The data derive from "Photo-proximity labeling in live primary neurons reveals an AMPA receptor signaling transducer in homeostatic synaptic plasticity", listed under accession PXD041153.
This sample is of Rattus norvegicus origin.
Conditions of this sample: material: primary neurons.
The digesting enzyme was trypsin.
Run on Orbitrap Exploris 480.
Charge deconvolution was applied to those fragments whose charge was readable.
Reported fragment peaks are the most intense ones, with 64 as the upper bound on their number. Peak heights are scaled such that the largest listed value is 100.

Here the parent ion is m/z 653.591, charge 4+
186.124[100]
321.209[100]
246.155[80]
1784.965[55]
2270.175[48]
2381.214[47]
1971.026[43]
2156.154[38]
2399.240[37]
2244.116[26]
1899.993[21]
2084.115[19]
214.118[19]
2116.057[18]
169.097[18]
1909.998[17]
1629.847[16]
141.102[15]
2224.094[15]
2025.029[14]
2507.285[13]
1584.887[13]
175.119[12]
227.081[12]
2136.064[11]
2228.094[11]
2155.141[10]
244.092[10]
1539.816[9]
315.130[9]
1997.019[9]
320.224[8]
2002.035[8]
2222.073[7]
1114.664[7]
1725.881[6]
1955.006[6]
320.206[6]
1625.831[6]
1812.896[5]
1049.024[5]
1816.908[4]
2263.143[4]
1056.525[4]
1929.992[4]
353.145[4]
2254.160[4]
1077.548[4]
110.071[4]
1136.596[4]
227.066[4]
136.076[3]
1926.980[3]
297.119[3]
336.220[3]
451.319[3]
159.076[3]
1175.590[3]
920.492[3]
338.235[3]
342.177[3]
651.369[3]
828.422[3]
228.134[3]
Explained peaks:
175.119: y1 +R
246.155: y2 +A
1114.664: y7
1584.887: y11
1784.965: y13 +AE
1899.993: y14 +D
1971.026: y15 +A
2084.115: y16 +I
2155.141: y17 +A
2270.175: y18 +D
214.118: b2 +NV
342.177: b3 +Q
2381.214: y19-NH3
186.124: a2
228.134: internal VQ
244.092: internal QD
315.130: internal QDA
110.071: immonium H
Top hit: NVQDAIADAEQRGEHALK(+304.21)DAR, 0.99
Modified residues: a TMTpro tag on K18; Molecular formula: C102[13C]7H180N34[15N]2O38; Theoretical neutral mass: 2610.3435 Da; Share of listed intensity explained: 50%; Taxon: Homo sapiens; Neutral mass: 2610.335 Da